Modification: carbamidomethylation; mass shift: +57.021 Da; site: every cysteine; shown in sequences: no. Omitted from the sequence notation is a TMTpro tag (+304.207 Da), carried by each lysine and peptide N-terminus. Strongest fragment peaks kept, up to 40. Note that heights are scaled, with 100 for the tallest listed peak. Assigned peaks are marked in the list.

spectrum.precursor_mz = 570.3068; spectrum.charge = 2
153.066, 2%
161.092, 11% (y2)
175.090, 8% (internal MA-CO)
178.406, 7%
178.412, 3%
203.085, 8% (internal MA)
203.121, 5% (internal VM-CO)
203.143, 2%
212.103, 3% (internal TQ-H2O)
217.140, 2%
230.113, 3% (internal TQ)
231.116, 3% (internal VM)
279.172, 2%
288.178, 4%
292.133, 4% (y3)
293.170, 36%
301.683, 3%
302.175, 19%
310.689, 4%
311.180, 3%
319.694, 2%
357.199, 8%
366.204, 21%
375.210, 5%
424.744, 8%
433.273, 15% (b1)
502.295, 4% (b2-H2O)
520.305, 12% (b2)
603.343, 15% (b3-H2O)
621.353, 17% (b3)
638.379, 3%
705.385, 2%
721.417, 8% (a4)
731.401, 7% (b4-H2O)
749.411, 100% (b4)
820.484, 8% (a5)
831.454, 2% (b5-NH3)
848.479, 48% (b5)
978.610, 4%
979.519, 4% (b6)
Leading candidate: QSTQVMAA
Probability correct: 99%
Modifications: only the fixed ones | Share of listed intensity explained: 67% | Bond coverage: 6 of 7 | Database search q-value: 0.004 | From protein: Protein TFG (TFG, Q92734) | Residues: 156-163 | Neutral mass: 1138.599 Da | Specificity: one end was not made by the enzyme | Order not shown by the fragments: none

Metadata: The sample analysed here came from Homo sapiens. Recorded for this sample: strain: HCT116; material: cell lysate; extract: soluble fraction after 48-58 °C heat gradient; multiplexed treatments: water control, O-acetyl-ADP-ribose, ADP-ribose, nicotinamide, NAD, AMP (1 mM each). Peptides were generated by digestion with trypsin. MS/MS on Orbitrap Fusion Lumos, fragmentation by HCD.